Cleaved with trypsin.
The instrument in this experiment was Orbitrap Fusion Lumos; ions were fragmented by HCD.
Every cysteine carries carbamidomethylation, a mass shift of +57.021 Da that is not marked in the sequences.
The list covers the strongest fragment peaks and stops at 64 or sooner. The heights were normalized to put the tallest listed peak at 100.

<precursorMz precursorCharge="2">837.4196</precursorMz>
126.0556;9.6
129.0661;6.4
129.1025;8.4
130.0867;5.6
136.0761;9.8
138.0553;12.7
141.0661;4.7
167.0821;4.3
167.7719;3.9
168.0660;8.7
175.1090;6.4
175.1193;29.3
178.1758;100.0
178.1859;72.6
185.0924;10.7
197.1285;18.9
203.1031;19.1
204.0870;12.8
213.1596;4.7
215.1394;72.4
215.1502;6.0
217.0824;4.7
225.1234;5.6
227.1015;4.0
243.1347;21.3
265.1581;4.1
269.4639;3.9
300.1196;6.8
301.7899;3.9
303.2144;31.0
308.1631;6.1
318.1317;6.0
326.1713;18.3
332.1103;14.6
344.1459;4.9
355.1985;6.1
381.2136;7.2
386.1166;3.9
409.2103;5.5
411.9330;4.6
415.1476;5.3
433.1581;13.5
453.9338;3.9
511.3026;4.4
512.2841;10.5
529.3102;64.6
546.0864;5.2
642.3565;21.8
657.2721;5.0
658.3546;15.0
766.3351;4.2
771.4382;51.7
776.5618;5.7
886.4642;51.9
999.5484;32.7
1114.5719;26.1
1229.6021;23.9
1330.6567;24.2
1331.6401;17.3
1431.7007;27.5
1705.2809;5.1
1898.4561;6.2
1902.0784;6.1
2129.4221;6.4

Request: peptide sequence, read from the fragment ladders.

Precursor neutral mass is 1672.825 Da (m/z 837.4196, charge state 2+).

y series read C-terminus first; origin at water plus a proton (19.018):
y1 175.1193: +156.1015 = R
y2 303.2144: +128.0951 = K
y4 529.3102: +226.0958 = a gap (could be E + P, in either order)
y5 658.3546: +129.0444 = E
y6 771.4382: +113.0836 = L/I
y7 886.4642: +115.0260 = D
y8 999.5484: +113.0842 = L/I
y9 1114.5719: +115.0235 = D
y10 1229.6021: +115.0302 = D
y11 1330.6567: +101.0546 = T
y12 1431.7007: +101.0440 = T
Taking the last y ion from MH+ leaves 242.13 = a gap (could be E + L/I, or K + N, in either order)

Sequence with mass gaps: [242.13]TTDDLDLE[226.0958]KR. Read L as L or I.

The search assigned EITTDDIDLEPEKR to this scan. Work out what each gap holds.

- EI: calculated 242.127, observed 242.13
- PE: calculated 226.095, observed 226.0958
Its calculated mass is 1672.816 Da, and the precursor gives 1672.825.

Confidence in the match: 0.99
Labelled peaks: y1 (175.1193) | y2 (303.2144) | y4 (529.3102) | y5 (658.3546) | y6 (771.4382) | y7 (886.4642) | y8 (999.5484) | y9 (1114.5719) | y10 (1229.6021) | y11 (1330.6567) | y12 (1431.7007) | b2 (243.1347) | y4-18 (511.3026) | y4-17 (512.2841) | b2-18 (225.1234) | b3-18 (326.1713) | b6-18 (657.2721) | a2 (215.1394) | int(TT-28) (175.1090) | int(TT-18) (185.0924) | int(TT) (203.1031) | int(TD) (217.0824) | int(EP) (227.1015) | int(TTD-18) (300.1196) | int(TTD) (318.1317) | int(TDD) (332.1103) | int(DDI) (344.1459) | int(PEK) (355.1985) | int(TTDD) (433.1581)